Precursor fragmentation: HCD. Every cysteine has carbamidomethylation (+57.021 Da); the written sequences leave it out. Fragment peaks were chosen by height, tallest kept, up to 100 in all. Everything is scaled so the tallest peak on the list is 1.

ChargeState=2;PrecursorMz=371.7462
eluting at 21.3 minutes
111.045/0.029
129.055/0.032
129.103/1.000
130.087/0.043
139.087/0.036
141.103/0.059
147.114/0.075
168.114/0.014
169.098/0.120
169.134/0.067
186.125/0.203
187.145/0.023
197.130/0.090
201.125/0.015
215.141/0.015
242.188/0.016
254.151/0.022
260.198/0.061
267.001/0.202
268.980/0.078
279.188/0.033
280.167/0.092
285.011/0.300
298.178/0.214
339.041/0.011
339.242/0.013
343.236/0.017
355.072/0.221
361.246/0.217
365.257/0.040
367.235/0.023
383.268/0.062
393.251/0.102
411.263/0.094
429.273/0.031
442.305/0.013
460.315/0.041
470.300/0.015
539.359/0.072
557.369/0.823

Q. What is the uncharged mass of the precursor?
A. Taking the proton mass 1.00728 off the m/z and then multiplying by 2 gives 741.478 Da.

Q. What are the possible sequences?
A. GKPVTLK (near certain, 99%)

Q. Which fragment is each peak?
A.
129.103  y1-H2O
130.087  y1-NH3
147.114  y1
168.114  b2-H2O
169.098  b2-NH3
186.125  b2
242.188  y2-H2O
260.198  y2
279.188  y5++
280.167  int PVT-H2O
298.178  int PVT
343.236  y6++
361.246  y3
411.263  int PVTL
442.305  y4-H2O
460.315  y4
539.359  y5-H2O
557.369  y5

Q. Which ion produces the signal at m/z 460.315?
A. m/z 460.315 is identified as y4, representing the last 4 residues (VTLK), charge 1+.

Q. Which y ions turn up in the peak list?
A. y1, y2, y3, y4, y5 and y6.

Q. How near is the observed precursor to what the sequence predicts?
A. The theoretical m/z is 371.7447, which gives an error of +4.0 ppm.